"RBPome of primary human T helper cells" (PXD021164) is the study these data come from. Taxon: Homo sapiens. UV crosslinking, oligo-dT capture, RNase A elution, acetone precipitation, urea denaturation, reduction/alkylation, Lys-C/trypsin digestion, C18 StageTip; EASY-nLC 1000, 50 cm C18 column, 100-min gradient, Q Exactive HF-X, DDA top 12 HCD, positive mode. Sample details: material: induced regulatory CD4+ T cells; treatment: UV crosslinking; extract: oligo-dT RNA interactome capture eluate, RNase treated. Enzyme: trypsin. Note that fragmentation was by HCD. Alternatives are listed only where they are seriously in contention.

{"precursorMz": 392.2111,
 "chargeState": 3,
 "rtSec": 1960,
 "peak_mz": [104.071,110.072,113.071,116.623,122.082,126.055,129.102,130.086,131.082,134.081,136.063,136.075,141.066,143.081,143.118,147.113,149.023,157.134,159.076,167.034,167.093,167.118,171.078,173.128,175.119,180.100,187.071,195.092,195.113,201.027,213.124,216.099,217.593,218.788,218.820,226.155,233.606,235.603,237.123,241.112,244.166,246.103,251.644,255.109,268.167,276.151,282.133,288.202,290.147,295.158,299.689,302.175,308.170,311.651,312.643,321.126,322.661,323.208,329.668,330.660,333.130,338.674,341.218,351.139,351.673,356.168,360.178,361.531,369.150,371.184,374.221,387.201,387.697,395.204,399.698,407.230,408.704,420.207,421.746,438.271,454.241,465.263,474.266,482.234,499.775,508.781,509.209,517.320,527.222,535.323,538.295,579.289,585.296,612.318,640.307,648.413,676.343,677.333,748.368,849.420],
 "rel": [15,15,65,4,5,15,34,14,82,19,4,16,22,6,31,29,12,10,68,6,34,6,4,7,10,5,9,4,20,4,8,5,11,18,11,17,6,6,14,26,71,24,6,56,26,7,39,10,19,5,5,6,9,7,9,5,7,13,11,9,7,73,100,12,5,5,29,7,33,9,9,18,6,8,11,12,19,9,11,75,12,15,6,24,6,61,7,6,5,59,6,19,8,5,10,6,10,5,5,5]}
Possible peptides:
- GTSSH[Carbamidomethyl]LPPPPK (confidence 90%)
PTMs: carbamidomethylation on H5; Molecular formula: C52H83N15O16; Monoisotopic mass: 1173.6142 Da; Bond coverage: 9 of 10; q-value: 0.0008; Protein: Protein PRRC2C (PRRC2C, Q9Y520); Residues: 401-411; Precursor neutral mass: 1173.611 Da
Peak labels:
m/z 147.113: y1
m/z 244.166: y2
m/z 341.218: y3
m/z 438.271: y4
m/z 535.323: y5
m/z 268.167: y5++
m/z 648.413: y6
m/z 421.746: y7++
m/z 465.263: y8++
m/z 508.781: y9++
m/z 159.076: b2
m/z 527.222: b5
m/z 640.307: b6
m/z 129.102: y1-H2O
m/z 130.086: y1-NH3
m/z 226.155: y2-H2O
m/z 323.208: y3-H2O
m/z 499.775: y9-H2O++
m/z 141.066: b2-H2O
m/z 509.209: b5-H2O
m/z 255.109: b5-H2O++
m/z 311.651: b6-H2O++
m/z 360.178: b7-H2O++
m/z 408.704: b8-H2O++
m/z 131.082: a2
m/z 167.118: internal PP-CO
m/z 195.113: internal PP
m/z 308.170: internal H[Carbamidomethyl]L
m/z 351.139: internal SSH[Carbamidomethyl]-H2O
m/z 369.150: internal SSH[Carbamidomethyl]
m/z 395.204: internal SH[Carbamidomethyl]L
m/z 482.234: internal SSH[Carbamidomethyl]L
m/z 110.072: imm H